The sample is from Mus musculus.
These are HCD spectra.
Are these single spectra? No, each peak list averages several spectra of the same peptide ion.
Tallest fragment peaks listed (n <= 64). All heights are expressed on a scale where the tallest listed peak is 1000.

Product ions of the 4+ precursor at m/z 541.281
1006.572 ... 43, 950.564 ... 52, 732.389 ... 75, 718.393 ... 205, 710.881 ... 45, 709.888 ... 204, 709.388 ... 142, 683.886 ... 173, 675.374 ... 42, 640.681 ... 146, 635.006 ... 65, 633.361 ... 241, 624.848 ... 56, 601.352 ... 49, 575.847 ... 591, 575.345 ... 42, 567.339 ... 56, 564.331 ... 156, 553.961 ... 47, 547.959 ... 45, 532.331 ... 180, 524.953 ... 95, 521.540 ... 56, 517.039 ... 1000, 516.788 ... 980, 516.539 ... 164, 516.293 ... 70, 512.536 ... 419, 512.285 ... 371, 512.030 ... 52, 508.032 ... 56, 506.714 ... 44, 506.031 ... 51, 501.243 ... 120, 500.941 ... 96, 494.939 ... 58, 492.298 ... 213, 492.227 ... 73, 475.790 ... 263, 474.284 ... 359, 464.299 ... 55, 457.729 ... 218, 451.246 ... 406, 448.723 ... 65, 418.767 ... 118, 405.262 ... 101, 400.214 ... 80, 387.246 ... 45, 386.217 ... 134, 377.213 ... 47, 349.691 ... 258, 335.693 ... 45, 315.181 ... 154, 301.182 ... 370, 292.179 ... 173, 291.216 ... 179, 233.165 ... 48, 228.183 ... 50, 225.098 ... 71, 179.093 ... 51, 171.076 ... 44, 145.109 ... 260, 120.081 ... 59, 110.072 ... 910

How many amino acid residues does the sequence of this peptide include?
The peptide has 14 residues.

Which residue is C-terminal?
Lysine (K)

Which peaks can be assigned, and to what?
110.072 = imm H; 120.081 = imm F; 145.109 = whole tag; 225.098 = internal SH; 291.216 = y1; 292.179 = b1; 315.181 = b4++; 349.691 = b5-H3PO4++; 387.246 = internal NK[+144.1021]; 400.214 = b6-H3PO4++; 405.262 = b2; 418.767 = y4++; 451.246 = y2; 457.729 = b7-H3PO4++; 464.299 = a3; 474.284 = b3-H2O; 475.790 = y5++; 492.298 = b3; 501.243 = b8-H3PO4++; 506.714 = b7++; 516.788 = precursor-H3PO4++++; 517.039 = precursor-H3PO4++++ isotope; 532.331 = y6++; 564.331 = y3; 567.339 = y7-NH3++; 575.847 = y7++; 624.848 = y8-NH3++; 633.361 = y8++; 675.374 = y9-NH3++; 683.886 = y9++; 718.393 = y10-H3PO4++; 950.564 = y5

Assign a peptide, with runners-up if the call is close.
  [+144.1021]-FLSHS[+79.9663]TDSLNK[+144.1021]IC[+57.0215]K[+144.1021], probability 95%

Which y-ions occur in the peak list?
y1, y2, y3, y4, y5, y6, y7, y8 and y9.